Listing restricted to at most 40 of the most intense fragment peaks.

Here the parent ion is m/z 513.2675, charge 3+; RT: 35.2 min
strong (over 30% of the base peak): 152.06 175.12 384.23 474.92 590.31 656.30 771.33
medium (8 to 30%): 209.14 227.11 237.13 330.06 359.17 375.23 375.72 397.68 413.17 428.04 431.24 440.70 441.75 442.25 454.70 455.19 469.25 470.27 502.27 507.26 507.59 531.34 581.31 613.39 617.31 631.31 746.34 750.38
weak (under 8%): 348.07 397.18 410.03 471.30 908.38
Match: DSRPAEDHVSIRR (near certain)
Mods: none | Precursor mass error: +3.2 ppm | Matched intensity: 65% | Bonds covered: 7 of 12 | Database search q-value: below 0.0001 | Protein: Transcriptional repressor NrdR (nrdR, Q5LSL4)
Annotation:
- 175.12: y1+
- 531.34: y4+
- 384.23: y6++
- 441.75: y7++
- 590.31: y10++
- 474.92: y12+++
- 359.17: b3+
- 656.30: b6+
- 771.33: b7+
- 908.38: b8+
- 454.70: b8++
- 375.72: y6-NH3++
- 581.31: y10-H2O++
- 507.26: precursor-H2O+++
- 507.59: precursor-NH3+++
- 209.14: internal-HV-CO
- 237.13: internal-HV
- 413.17: internal-PAED
- 442.25: y7++ isotope

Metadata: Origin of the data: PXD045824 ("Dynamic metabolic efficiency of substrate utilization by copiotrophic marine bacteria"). Species in the dataset: Alteromonas macleodii and Ruegeria pomeroyi DSS-3. The sample: strain: DSS-3; material: cells; medium: glucose + acetate. The enzyme used for digestion was trypsin. The measurements were made on Orbitrap Fusion.